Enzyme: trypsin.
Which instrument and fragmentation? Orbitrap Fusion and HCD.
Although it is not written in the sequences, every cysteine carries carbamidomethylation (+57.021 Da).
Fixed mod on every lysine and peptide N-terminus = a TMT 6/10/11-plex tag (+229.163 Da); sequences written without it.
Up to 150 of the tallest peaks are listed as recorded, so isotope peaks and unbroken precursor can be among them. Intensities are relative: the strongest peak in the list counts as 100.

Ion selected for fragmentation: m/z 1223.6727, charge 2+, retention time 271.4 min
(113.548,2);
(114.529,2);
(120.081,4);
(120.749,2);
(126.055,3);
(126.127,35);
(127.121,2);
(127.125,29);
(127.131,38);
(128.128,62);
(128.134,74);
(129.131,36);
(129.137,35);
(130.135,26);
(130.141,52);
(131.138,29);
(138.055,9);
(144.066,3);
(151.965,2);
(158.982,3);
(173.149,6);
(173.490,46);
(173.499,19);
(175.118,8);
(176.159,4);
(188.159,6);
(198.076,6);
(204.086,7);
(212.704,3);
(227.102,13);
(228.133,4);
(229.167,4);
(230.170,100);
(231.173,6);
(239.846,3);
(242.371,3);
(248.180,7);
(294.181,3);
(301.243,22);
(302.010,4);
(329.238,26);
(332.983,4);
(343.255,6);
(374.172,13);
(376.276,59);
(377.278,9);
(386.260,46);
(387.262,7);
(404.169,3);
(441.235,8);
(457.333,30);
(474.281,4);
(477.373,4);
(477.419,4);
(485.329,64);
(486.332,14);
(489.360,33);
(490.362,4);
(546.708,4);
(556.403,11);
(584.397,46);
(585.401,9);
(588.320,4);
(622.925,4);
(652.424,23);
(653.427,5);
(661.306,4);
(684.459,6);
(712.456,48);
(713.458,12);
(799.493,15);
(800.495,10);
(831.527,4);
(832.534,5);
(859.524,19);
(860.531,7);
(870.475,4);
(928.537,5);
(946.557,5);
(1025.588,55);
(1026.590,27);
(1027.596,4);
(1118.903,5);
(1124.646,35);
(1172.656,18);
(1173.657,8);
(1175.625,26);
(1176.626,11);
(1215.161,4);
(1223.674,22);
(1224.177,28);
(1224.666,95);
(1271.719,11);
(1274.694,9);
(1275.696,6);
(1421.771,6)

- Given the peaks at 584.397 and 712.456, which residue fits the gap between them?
  The step is 128.059; glutamine (Q) has residue mass 128.059 and matches it.

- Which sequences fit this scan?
  VGVVQFSNDVFPEFYLK
Match confidence: secure, 99%

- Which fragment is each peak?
  120.081 immonium F, 126.127 reporter ion, 127.121 reporter ion, 127.125 reporter ion, 127.131 reporter ion, 128.128 reporter ion, 128.134 reporter ion, 129.131 reporter ion, 129.137 reporter ion, 130.135 reporter ion, 130.141 reporter ion, 131.138 reporter ion, 227.102 internal PE, 228.133 internal VQ, 230.170 intact tag, 231.173 intact tag 13C, 301.243 a1, 329.238 b1, 374.172 internal FPE, 376.276 y1, 377.278 y1 13C, 386.260 b2, 387.262 b2 13C, 457.333 a3, 485.329 b3, 486.332 b3 13C, 489.360 y2, 490.362 y2 13C, 556.403 a4, 584.397 b4, 585.401 b4 13C, 652.424 y3, 653.427 y3 13C, 684.459 a5, 712.456 b5, 713.458 b5 13C, 799.493 y4, 800.495 y4 13C, 831.527 a6, 859.524 b6, 860.531 b6 13C, 928.537 y5, 946.557 b7, 1025.588 y6, 1026.590 y6 13C, 1027.596 y6 13C2, 1172.656 y7, 1173.657 y7 13C, 1175.625 b9, 1176.626 b9 13C, 1215.161 prec-NH3++, 1223.674 prec++, 1224.177 prec++ 13C, 1271.719 y8, 1274.694 b10, 1275.696 b10 13C, 1421.771 b11

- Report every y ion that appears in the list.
  y1, y2, y3, y4, y5, y6, y7 and y8.

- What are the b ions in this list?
  b1, b2, b3, b4, b5, b6, b7, b9, b10 and b11.